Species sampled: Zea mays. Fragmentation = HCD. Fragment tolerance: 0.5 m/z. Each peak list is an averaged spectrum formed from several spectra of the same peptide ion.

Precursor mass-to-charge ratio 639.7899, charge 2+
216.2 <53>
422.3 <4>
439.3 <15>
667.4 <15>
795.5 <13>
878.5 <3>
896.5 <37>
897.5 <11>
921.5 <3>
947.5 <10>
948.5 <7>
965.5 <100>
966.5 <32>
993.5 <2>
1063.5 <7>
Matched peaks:
- 216.2: b2
- 422.3: y3-NH3
- 439.3: y3
- 667.4: y5
- 795.5: y6
- 878.5: y7-H2O
- 896.5: y7
- 897.5: y7 iso1
- 965.5: y8-H3PO4
- 966.5: y8-H3PO4 iso1
- 1063.5: y8
Leading candidate: SKS(ph)TQDIYTR, probability 80% or SKST(ph)QDIYTR, probability 15%
Localization is not certain.